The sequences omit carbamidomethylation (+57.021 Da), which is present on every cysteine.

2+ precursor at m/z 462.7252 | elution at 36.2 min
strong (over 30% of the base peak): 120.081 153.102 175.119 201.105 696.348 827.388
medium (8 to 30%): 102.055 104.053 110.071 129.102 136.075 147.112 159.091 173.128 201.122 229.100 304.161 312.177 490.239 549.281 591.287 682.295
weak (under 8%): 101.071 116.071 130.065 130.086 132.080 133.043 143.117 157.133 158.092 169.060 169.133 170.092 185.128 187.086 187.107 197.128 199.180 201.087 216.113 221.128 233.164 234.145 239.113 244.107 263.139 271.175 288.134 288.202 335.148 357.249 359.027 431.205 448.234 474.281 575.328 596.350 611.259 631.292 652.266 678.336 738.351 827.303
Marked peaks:
* 175.119 = y1 +R
* 288.202 = y2 +L
* 448.234 = y3 +C
* 549.281 = y4 +T
* 696.348 = y5 +F
* 827.388 = y6 +M
* 229.100 = b2 +PM
* 158.092 = y1-NH3
* 271.175 = y2-NH3
* 431.205 = y3-NH3
* 678.336 = y5-H2O
* 201.105 = a2
* 104.053 = imm. M
* 120.081 = imm. F
* 133.043 = imm. C(cam)
Candidate peptides: {"PMFTCLR": 0.99}
Modifications: only the fixed ones | Monoisotopic mass: 923.4357 Da | Precursor error: +0.1 ppm | Cleavages seen: 6 of 6 | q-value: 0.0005 | Protein match: Uncharacterized protein LOC116299336 (LOC116299336, A0A6P8I9C2) | Residues: 395-401 | Measured neutral mass: 923.436 Da

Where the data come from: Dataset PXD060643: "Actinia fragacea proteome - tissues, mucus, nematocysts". This one is from Actinia fragacea. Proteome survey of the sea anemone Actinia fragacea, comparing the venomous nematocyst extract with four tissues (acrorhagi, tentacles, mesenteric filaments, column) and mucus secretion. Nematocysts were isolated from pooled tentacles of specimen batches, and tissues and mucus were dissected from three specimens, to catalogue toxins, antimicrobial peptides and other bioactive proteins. Sample details: extract: SDT buffer protein extract, trypsin digest. Digest: trypsin. The measurements were made on Q Exactive HF.